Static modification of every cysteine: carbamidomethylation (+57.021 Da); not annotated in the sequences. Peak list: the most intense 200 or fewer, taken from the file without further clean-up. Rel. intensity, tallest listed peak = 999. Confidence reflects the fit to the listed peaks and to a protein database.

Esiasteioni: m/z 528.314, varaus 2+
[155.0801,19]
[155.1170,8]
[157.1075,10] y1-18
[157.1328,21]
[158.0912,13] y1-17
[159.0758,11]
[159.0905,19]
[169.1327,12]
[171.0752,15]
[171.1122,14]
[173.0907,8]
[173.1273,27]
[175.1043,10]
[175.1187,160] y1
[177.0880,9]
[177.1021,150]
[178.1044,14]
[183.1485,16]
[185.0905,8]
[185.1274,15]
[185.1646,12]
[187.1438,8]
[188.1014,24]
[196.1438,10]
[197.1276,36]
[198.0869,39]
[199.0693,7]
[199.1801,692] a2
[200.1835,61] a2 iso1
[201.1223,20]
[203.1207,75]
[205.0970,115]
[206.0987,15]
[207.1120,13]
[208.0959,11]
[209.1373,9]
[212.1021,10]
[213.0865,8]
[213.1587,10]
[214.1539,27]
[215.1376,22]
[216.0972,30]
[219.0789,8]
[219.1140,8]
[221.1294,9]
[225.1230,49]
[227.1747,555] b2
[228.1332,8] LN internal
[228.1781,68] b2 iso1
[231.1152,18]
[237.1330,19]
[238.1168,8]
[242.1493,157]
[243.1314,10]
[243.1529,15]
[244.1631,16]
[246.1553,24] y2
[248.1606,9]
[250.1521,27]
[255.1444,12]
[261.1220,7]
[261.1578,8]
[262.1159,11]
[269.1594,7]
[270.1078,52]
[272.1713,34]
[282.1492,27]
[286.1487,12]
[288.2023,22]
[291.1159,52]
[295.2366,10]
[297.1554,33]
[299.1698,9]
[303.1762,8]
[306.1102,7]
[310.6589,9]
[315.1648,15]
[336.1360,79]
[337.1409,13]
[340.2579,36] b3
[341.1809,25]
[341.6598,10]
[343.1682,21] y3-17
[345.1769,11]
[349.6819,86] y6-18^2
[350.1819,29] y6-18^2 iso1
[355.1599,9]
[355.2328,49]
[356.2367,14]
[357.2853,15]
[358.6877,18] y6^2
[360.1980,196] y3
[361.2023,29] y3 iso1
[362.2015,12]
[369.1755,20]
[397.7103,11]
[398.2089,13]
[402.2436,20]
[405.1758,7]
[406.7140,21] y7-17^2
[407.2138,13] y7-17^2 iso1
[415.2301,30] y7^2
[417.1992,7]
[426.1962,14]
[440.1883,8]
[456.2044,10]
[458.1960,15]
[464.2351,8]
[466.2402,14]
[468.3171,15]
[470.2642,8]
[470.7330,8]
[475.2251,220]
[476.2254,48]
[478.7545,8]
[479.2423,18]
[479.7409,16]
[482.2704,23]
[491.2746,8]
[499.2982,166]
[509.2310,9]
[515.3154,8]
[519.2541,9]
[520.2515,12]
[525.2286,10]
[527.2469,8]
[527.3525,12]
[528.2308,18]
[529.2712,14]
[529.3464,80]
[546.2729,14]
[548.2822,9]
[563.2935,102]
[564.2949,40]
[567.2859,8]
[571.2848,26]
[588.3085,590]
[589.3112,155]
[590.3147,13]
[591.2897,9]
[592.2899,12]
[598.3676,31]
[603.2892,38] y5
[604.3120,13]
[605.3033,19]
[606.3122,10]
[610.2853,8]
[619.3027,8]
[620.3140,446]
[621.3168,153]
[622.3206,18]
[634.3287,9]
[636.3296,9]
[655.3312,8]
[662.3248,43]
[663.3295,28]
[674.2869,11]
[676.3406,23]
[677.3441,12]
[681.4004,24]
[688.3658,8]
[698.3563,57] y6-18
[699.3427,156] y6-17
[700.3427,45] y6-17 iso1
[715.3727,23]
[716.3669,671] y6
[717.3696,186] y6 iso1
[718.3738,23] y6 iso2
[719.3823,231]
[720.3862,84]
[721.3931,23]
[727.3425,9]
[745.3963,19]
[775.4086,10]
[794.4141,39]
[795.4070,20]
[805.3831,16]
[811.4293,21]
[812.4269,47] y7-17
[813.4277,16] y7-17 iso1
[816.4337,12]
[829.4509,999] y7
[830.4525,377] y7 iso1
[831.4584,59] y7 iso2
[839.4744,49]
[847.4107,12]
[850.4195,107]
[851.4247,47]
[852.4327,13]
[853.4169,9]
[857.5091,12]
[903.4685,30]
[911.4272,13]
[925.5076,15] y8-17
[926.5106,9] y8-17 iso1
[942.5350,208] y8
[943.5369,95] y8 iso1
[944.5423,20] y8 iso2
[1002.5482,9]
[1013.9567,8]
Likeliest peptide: LILLNENAR (0.99)
PTMs: none | Elemental formula: C46H82N14O14 | Calculated monoisotopic mass: 1054.6135 Da | Backbone bonds with an ion: 7 of 8 | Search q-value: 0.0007 | Measured neutral mass: 1054.613 Da
Probable second peptide in the scan: HVPEGAALEAGWNTK, charge 3, m/z 527.27; its peaks: 237.1330 -> b2 | 248.1606 -> y2 | 362.2015 -> y3 | 520.2515 -> b5 | 548.2822 -> y4 | 591.2897 -> b6 | 605.3033 -> y5 | 662.3248 -> b7 | 676.3406 -> y6 | 775.4086 -> b8 | 805.3831 -> y7

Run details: This sample is of Nicotiana benthamiana origin. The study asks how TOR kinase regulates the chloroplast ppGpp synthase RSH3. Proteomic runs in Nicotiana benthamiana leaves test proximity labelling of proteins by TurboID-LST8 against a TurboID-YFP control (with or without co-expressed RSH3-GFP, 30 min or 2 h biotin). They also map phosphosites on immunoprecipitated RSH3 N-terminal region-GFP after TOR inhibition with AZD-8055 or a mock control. The sample: material: leaf; treatment: biotin labelling; time: 2 h; extract: streptavidin enrichment of biotinylated proteins. The sample was digested using trypsin. Tandem mass spectra were obtained on Q Exactive by means of HCD fragmentation.